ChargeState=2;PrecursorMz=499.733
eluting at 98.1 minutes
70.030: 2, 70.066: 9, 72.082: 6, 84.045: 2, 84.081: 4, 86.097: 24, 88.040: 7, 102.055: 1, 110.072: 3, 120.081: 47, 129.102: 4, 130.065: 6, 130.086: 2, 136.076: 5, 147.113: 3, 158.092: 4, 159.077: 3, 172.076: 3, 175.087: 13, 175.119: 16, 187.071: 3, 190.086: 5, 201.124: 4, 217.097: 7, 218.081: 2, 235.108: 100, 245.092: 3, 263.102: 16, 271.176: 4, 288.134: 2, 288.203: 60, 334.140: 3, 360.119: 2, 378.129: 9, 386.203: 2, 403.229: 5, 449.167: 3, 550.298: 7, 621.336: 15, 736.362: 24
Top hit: DFDAFDLR - confident
Mods: none
Molecular formula: C45H63N11O15
Monoisotopic mass: 997.4505 Da
Matched intensity: 81%
Bonds covered: 6 of 7
Neutral mass: 997.451 Da
Explained peaks:
* 235.108 = a2
* 288.203 = y2
* 120.081 = immonium F
* 736.362 = y6
* 86.097 = immonium L/I
* 263.102 = b2
* 175.119 = y1
* 621.336 = y5
* 378.129 = b3
* 88.040 = a1
* 550.298 = y4
* 403.229 = y3
* 271.176 = y2-17
* 158.092 = y1-17
* 245.092 = b2-18
* 187.071 = internal-DA
* 449.167 = b4
* 159.077 = internal-DA-28
* 334.140 = internal-FDA
* 386.203 = y3-17
* 360.119 = b3-18

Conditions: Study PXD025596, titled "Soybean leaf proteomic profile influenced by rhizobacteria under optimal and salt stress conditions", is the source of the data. Organism of origin: Glycine max. Recorded for this sample: material: leaf; setting: growth chamber, vermiculite; time: 28 days after planting. Protease: trypsin. The data come from Q Exactive HF.